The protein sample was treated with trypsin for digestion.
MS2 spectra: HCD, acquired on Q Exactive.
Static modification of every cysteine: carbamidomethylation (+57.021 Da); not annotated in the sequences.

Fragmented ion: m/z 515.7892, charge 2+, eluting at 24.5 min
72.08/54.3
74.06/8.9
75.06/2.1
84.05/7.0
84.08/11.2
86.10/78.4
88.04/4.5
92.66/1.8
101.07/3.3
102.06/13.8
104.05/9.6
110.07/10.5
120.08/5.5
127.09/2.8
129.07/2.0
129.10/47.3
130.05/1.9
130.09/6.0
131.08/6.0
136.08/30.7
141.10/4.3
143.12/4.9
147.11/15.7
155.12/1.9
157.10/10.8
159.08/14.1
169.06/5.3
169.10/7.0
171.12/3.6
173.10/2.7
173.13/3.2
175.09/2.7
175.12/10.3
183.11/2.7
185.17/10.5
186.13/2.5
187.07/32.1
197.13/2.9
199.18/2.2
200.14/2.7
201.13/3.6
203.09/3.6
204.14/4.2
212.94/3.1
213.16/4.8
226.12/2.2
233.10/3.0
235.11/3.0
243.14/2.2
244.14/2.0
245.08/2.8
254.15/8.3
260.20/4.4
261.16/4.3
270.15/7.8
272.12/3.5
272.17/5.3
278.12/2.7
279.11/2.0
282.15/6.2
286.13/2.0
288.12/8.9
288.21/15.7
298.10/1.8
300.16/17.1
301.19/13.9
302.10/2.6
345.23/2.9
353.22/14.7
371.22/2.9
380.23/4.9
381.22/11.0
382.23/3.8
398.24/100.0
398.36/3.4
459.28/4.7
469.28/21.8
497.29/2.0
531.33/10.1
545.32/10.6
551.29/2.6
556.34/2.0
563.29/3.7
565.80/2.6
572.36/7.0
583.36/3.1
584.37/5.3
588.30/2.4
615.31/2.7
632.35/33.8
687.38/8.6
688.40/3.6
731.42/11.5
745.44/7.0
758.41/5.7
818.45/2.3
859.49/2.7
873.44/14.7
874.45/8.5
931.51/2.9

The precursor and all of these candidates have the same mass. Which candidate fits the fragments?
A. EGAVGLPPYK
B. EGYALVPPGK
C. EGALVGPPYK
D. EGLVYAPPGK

Answer: D
b and y ion matches: 2 for A, 5 for B, 2 for C and 9 for D.

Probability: 99%
Interpreted peaks: y1 +K (147.11), y2 +G (204.14), y3 +P (301.19), y4 +P (398.24), y5 +A (469.28), y6 +Y (632.35), y7 +V (731.42), b2 +EG (187.07), b3 +L (300.16), y1-H2O (129.10), y1-NH3 (130.09), y2-H2O (186.13), y4-H2O (380.23), b2-H2O (169.06), b3-H2O (282.15), b4-H2O (381.22), a1 (102.06), a2 (159.08), internal AP-CO (141.10), internal GL-CO (143.12), internal AP (169.10), internal GL (171.12), internal LV-CO (185.17), internal LV (213.16), internal YA (235.11), imm(V) (72.08), imm(E-H2O) (84.05), imm(K-NH3) (84.08), imm(L/I) (86.10), imm(Y) (136.08)